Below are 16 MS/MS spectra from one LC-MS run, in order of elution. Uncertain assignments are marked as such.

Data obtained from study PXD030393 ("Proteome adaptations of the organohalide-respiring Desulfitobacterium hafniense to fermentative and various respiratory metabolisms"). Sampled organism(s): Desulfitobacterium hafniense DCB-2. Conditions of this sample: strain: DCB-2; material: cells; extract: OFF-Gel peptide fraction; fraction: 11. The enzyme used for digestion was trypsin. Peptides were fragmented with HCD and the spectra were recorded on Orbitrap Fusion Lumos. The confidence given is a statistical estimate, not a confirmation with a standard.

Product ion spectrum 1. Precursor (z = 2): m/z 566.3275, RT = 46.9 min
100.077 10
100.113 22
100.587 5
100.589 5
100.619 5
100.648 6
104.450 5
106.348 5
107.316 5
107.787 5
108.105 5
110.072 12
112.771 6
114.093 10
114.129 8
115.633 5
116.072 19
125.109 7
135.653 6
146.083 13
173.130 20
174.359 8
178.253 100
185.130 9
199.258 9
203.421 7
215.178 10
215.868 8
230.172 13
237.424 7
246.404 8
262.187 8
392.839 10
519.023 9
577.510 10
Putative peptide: no peptide assigned
Measured neutral mass: 1130.640 Da

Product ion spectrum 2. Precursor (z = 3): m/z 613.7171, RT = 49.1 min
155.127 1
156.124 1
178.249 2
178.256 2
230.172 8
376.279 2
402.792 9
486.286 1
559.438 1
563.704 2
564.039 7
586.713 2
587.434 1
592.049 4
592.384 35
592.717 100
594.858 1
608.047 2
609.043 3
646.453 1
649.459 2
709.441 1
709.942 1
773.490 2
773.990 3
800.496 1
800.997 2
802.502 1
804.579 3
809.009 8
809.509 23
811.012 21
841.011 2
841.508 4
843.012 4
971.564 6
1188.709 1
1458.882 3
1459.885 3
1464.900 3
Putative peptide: no peptide assigned
Measured neutral mass: 1838.129 Da

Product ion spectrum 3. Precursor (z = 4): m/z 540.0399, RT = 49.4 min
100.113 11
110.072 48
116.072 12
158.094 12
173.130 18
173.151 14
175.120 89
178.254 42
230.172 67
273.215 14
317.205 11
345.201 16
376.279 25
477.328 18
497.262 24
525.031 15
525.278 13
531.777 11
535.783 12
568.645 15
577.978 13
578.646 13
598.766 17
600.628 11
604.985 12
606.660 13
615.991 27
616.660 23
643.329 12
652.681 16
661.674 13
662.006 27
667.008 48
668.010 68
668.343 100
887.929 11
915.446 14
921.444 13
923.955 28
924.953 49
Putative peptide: no reliable match
Measured neutral mass: 2156.130 Da

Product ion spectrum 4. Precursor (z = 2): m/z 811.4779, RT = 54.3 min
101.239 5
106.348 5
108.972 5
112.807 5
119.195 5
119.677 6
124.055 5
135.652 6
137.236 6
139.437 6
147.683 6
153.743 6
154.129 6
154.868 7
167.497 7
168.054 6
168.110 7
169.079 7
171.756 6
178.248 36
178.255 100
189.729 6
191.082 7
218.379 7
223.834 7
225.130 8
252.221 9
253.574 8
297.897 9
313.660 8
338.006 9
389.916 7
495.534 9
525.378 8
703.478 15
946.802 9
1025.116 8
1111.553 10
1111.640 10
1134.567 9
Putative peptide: no reliable match
Measured neutral mass: 1620.941 Da

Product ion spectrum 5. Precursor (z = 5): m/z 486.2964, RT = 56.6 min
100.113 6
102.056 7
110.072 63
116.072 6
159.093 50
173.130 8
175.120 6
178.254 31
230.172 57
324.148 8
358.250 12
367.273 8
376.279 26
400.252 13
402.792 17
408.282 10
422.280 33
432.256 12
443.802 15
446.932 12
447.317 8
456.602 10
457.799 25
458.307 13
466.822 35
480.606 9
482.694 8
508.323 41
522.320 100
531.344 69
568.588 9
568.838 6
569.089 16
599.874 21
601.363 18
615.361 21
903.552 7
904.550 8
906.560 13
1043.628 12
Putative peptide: [TMT6plex]-GK[TMT6plex]AQAEWHEQAK[TMT6plex]K[TMT6plex]
Confidence: confident
Modified residues: a TMT 6/10/11-plex tag on the N-terminus, a TMT 6/10/11-plex tag on K2, a TMT 6/10/11-plex tag on K12 and a TMT 6/10/11-plex tag on K13 | Mass error: +10.3 ppm | Matched intensity: 71% | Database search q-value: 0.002 | Protein's organism: Desulfitobacterium hafniense | Measured neutral mass: 2426.446 Da | Order not shown by the fragments: G1-A3
Fragment ions: imm E at 102.056; imm H at 110.072; imm W at 159.093; intact tag at 230.172; internal-WH at 324.148; b3(2+) at 358.250; y2(2+) at 367.273; y1 at 376.279; y6(3+) at 400.252; y3(2+) at 402.792; b4(2+) at 422.280; b5(2+) at 457.799; y4-NH3(2+) at 458.307; y4(2+) at 466.822; parent-H2O(5+) at 482.694; b6(2+) at 522.320; y5(2+) at 531.344; y6(2+) at 599.874; b7(2+) at 615.361; b6 at 1043.628

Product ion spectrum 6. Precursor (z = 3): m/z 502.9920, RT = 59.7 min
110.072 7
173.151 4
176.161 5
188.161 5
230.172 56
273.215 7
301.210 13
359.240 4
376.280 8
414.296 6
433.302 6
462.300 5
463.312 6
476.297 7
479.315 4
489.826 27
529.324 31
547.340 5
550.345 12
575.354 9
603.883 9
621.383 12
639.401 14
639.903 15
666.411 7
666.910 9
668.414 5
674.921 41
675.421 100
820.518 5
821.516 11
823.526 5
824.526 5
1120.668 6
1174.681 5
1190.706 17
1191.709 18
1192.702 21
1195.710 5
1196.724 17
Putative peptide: [TMT6plex]-ALDK[TMT6plex]ASSK[TMT6plex]
Confidence: confident
Modified residues: a TMT 6/10/11-plex tag on the N-terminus, a TMT 6/10/11-plex tag on K4 and a TMT 6/10/11-plex tag on K8 | Mass error: +10.3 ppm | Matched intensity: 36% | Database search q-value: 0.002 | Protein's organism: Desulfitobacterium hafniense | Measured neutral mass: 1505.954 Da | Order not shown by the fragments: none
Fragment ions: intact tag at 230.172; a1 at 273.215; b1 at 301.210; y1 at 376.280; b2 at 414.296; y2 at 463.312; b5(2+) at 479.315; y5(2+) at 489.826; b3 at 529.324; y6(2+) at 547.340; y3 at 550.345; y7(2+) at 603.883; y4 at 621.383

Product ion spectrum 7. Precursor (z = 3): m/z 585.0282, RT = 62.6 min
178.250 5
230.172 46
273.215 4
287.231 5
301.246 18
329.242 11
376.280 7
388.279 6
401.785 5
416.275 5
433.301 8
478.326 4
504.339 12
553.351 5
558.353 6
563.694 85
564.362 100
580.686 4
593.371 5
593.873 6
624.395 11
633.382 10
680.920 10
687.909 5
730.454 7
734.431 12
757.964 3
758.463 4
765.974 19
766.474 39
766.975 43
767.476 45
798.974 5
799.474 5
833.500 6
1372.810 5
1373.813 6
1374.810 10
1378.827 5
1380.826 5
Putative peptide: [TMT6plex]-VSM[Oxidation]K[TMT6plex]VTEAGK[TMT6plex]
Confidence: confident
Modified residues: a TMT 6/10/11-plex tag on the N-terminus, oxidation on M3, a TMT 6/10/11-plex tag on K4 and a TMT 6/10/11-plex tag on K10 | Mass error: +11.6 ppm | Matched intensity: 37% | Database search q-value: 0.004 | Protein's organism: Desulfitobacterium hafniense | Measured neutral mass: 1752.063 Da | Order not shown by the fragments: M3-K4
Fragment ions: intact tag at 230.172; a1 at 301.246; b1 at 329.242; y1 at 376.280; a2 at 388.279; b2 at 416.275; y2 at 433.301; y3 at 504.339; parent-CH4SO(3+) at 563.694; y4 at 633.382; y5 at 734.431; y6 at 833.500

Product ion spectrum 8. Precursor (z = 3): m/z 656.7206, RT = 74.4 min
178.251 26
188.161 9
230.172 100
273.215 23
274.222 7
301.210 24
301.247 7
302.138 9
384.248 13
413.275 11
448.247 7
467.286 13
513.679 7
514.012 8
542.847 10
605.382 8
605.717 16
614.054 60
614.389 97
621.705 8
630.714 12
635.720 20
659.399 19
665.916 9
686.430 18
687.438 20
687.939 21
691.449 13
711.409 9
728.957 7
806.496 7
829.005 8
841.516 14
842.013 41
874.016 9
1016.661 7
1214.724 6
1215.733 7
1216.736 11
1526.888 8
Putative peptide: [TMT6plex]-AM[Oxidation]M[Oxidation]PFIK[TMT6plex]K[TMT6plex]PGE
Confidence: probable
Modified residues: a TMT 6/10/11-plex tag on the N-terminus, oxidation on M2, oxidation on M3, a TMT 6/10/11-plex tag on K7 and a TMT 6/10/11-plex tag on K8 | Mass error: +10.5 ppm | Matched intensity: 34% | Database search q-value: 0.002 | Protein's organism: Desulfitobacterium hafniense | Measured neutral mass: 1967.140 Da | Order not shown by the fragments: P4-I6, P9-E11
Fragment ions: intact tag at 230.172; a1 at 273.215; b1 at 301.210; y3 at 302.138; b2-CH4SO at 384.248; b2 at 448.247; y4 at 659.399; y8(2+) at 687.438; y8(2+) 13C at 687.939; y5 at 1016.661

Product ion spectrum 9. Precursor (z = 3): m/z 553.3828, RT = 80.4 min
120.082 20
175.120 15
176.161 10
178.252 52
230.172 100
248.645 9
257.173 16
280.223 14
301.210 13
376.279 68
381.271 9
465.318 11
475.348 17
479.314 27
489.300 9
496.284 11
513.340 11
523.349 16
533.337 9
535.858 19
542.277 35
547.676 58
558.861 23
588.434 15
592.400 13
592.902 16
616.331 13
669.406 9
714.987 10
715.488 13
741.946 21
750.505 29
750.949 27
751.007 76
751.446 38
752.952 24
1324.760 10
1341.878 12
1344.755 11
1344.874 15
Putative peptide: [TMT6plex]-AVK[TMT6plex]AEIIVK[TMT6plex]
Confidence: probable
Modified residues: a TMT 6/10/11-plex tag on the N-terminus, a TMT 6/10/11-plex tag on K3 and a TMT 6/10/11-plex tag on K9 | Mass error: +9.3 ppm | Matched intensity: 31% | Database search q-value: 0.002 | Protein's organism: Desulfitobacterium hafniense | Measured neutral mass: 1657.127 Da | Order not shown by the fragments: V2-E5
Fragment ions: intact tag at 230.172; b1 at 301.210; y1 at 376.279; y2 at 475.348; b5(2+) at 479.314; b6(2+) at 535.858; y3 at 588.434; b7(2+) at 592.400; b7(2+) 13C at 592.902

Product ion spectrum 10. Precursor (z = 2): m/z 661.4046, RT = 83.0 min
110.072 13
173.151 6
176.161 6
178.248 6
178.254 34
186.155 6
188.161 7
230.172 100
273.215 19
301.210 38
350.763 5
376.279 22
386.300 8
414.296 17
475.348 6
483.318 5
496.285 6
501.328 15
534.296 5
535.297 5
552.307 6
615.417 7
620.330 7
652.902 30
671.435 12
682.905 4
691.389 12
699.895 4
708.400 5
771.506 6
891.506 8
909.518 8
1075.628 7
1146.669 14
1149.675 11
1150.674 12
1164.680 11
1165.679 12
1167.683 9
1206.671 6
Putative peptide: no peptide assigned
Measured neutral mass: 1320.795 Da

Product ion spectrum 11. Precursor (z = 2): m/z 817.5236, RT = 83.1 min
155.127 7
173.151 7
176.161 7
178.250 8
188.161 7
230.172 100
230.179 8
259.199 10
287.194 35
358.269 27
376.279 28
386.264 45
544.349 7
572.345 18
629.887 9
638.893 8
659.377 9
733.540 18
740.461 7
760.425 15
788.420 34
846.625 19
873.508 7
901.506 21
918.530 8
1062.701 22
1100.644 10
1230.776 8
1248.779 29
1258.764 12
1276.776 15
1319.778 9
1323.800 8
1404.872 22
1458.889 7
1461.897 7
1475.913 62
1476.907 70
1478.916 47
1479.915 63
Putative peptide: [TMT6plex]-GVWSELK[TMT6plex]K[TMT6plex]
Confidence: probable
Modified residues: a TMT 6/10/11-plex tag on the N-terminus, a TMT 6/10/11-plex tag on K7 and a TMT 6/10/11-plex tag on K8 | Mass error: +9.5 ppm | Matched intensity: 55% | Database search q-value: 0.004 | Protein's organism: Desulfitobacterium hafniense | Measured neutral mass: 1633.033 Da | Order not shown by the fragments: none
Fragment ions: intact tag at 230.172; a1 at 259.199; b1 at 287.194; a2 at 358.269; y1 at 376.279; b2 at 386.264; a3 at 544.349; b3 at 572.345; b7(2+) at 629.887; b4 at 659.377; y2 at 733.540; a5 at 760.425; b5 at 788.420; y3 at 846.625; a6 at 873.508; b6 at 901.506; y5 at 1062.701; y6-H2O at 1230.776; y6 at 1248.779; b7 at 1258.764

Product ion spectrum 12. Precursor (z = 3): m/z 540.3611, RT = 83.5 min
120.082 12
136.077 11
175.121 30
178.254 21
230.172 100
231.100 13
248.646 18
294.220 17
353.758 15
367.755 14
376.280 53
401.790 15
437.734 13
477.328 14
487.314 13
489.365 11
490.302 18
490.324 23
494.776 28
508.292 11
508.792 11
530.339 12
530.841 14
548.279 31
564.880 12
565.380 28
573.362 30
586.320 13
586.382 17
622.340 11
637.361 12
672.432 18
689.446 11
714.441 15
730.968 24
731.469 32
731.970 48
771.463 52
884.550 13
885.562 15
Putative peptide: [TMT6plex]-K[TMT6plex]FPVEAIK[TMT6plex]
Confidence: probable
Modified residues: a TMT 6/10/11-plex tag on the N-terminus, a TMT 6/10/11-plex tag on K1 and a TMT 6/10/11-plex tag on K8 | Mass error: +11.6 ppm | Matched intensity: 30% | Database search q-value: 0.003 | Protein's organism: Desulfitobacterium hafniense | Measured neutral mass: 1618.061 Da | Order not shown by the fragments: P3-V4
Fragment ions: imm F at 120.082; intact tag at 230.172; b1(2+) at 294.220; b2(2+) at 367.755; y1 at 376.280; y2 at 489.365; b5(2+) at 530.339; b5(2+) 13C at 530.841; y4 at 689.446; y6 at 885.562

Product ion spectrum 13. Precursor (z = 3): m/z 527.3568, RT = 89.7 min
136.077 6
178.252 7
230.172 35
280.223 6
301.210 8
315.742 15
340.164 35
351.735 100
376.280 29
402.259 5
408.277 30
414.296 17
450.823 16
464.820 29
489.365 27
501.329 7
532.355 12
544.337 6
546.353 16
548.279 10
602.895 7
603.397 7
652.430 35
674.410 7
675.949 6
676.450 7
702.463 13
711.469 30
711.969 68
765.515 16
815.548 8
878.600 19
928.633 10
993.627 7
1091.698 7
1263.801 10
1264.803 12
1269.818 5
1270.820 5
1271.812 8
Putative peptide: [TMT6plex]-K[TMT6plex]DLLYLK[TMT6plex]
Confidence: probable
Modified residues: a TMT 6/10/11-plex tag on the N-terminus, a TMT 6/10/11-plex tag on K1 and a TMT 6/10/11-plex tag on K7 | Mass error: +10.6 ppm | Matched intensity: 57% | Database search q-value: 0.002 | Protein's organism: Desulfitobacterium hafniense | Measured neutral mass: 1579.049 Da | Order not shown by the fragments: none
Fragment ions: imm Y at 136.077; intact tag at 230.172; b2(2+) at 351.735; y1 at 376.280; b3(2+) at 408.277; b4(2+) at 464.820; y2 at 489.365; b5(2+) at 546.353; b6(2+) at 602.895; b6(2+) 13C at 603.397; y3 at 652.430; b2 at 702.463; y4 at 765.515; b3 at 815.548; y5 at 878.600; b4 at 928.633; y6 at 993.627; b5 at 1091.698

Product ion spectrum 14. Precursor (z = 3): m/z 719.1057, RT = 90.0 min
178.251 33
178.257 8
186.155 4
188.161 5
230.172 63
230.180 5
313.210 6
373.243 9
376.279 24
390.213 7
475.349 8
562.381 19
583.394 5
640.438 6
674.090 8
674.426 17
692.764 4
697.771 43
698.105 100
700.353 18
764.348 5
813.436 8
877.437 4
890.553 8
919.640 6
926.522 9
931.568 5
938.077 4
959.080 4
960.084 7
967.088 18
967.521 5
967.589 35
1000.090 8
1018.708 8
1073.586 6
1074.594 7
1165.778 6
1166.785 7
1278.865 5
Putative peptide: [TMT6plex]-M[Oxidation]NSGEILFVK[TMT6plex]SVK[TMT6plex]
Confidence: confident
Modified residues: a TMT 6/10/11-plex tag on the N-terminus, oxidation on M1, a TMT 6/10/11-plex tag on K10 and a TMT 6/10/11-plex tag on K13 | Mass error: +12.1 ppm | Matched intensity: 63% | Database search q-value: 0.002 | Protein's organism: Desulfitobacterium hafniense | Measured neutral mass: 2154.295 Da | Order not shown by the fragments: M1-E5
Fragment ions: intact tag at 230.172; y1 at 376.279; y2 at 475.349; y3 at 562.381; y6(2+) at 583.394; parent-CH4SO(3+) at 697.771; parent-CH4SO(3+) 13C at 698.105; b5-CH4SO at 700.353; b5 at 764.348; b6-CH4SO at 813.436; b6 at 877.437; y4 at 919.640; b7-CH4SO at 926.522; y5 at 1018.708; b8-CH4SO at 1073.586; b8-CH4SO 13C at 1074.594; y6 at 1165.778; y6 13C at 1166.785; y7 at 1278.865

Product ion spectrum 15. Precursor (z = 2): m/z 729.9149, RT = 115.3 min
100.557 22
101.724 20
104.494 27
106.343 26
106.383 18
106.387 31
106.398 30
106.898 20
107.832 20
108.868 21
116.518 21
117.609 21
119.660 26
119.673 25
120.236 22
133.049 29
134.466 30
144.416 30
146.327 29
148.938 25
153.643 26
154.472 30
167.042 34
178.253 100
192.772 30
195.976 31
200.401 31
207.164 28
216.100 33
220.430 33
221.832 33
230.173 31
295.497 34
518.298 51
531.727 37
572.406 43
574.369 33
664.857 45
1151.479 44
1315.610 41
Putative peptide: unidentified
Measured neutral mass: 1457.815 Da

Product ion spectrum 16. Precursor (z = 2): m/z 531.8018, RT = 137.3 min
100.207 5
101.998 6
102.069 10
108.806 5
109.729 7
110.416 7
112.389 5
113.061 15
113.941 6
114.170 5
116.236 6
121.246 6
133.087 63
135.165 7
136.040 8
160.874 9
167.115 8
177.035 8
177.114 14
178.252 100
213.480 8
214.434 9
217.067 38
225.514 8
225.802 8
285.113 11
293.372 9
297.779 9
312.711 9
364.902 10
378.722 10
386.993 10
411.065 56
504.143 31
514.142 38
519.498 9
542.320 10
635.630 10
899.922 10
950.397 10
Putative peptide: unidentified
Measured neutral mass: 1061.589 Da